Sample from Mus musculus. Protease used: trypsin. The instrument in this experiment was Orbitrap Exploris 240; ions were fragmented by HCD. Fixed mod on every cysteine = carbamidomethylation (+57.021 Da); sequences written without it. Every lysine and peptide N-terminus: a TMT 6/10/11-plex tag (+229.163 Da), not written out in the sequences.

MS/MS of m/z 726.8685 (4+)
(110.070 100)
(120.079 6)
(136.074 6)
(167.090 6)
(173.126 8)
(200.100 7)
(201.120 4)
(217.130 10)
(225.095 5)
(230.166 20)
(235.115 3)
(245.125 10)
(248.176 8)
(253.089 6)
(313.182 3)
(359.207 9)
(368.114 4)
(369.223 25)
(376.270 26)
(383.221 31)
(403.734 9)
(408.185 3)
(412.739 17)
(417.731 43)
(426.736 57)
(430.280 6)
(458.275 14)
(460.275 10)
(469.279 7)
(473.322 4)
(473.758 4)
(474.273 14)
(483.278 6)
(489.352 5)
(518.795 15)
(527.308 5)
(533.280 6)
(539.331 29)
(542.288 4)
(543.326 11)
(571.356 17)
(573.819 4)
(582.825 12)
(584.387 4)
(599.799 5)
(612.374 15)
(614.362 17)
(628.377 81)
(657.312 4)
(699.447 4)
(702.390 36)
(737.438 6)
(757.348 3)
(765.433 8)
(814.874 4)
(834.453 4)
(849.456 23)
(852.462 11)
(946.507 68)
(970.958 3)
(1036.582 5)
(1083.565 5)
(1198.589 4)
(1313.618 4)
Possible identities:
#1 EVLGHSIAQLNAEN(+0.98)DHPFYYK (secure, 99%)
Modifications: deamidation on N14 | Chemical formula: C127[13C]8H200N30[15N]2O39 | Calculated monoisotopic mass: 2903.4860 Da | Explained intensity: 83% | Source protein: Kininogen-1 (Kng1, O08677) | Species: Mus musculus
Peak annotations:
(110.070 100) (imm H)
(120.079 6) (imm F)
(136.074 6) (imm Y)
(167.090 6) (n/a)
(173.126 8) (int SI-CO)
(200.100 7) (int AQ)
(201.120 4) (int SI)
(217.130 10) (int PF-CO)
(225.095 5) (int HS)
(230.166 20) (cleaved tag)
(235.115 3) (int HP)
(245.125 10) (int PF)
(248.176 8) (n/a)
(253.089 6) (int DH)
(313.182 3) (int IAQ)
(359.207 9) (b1)
(368.114 4) (int N(+0.98)DH)
(369.223 25) (n/a)
(376.270 26) (y1)
(383.221 31) (b5 2+)
(403.734 9) (n/a)
(408.185 3) (int PFY)
(412.739 17) (n/a)
(417.731 43) (b6-H2O 2+)
(426.736 57) (b6 2+)
(430.280 6) (a2)
(458.275 14) (b2)
(460.275 10) (n/a)
(469.279 7) (n/a)
(473.322 4) (n/a)
(473.758 4) (y5 2+)
(474.273 14) (b7-H2O 2+)
(483.278 6) (b7 2+)
(489.352 5) (n/a)
(518.795 15) (b8 2+)
(527.308 5) (n/a)
(533.280 6) (n/a)
(539.331 29) (y2)
(542.288 4) (y6 2+)
(543.326 11) (n/a)
(571.356 17) (b3)
(573.819 4) (b9-H2O 2+)
(582.825 12) (b9 2+)
(584.387 4) (n/a)
(599.799 5) (y7 2+)
(612.374 15) (n/a)
(614.362 17) (n/a)
(628.377 81) (b4)
(657.312 4) (y8 2+)
(699.447 4) (n/a)
(702.390 36) (y3)
(737.438 6) (a5)
(757.348 3) (y10 2+)
(765.433 8) (b5)
(814.874 4) (n/a)
(834.453 4) (b6-H2O)
(849.456 23) (y4)
(852.462 11) (b6)
(946.507 68) (y5)
(970.958 3) (n/a)
(1036.582 5) (b8)
(1083.565 5) (y6)
(1198.589 4) (y7)
(1313.618 4) (y8)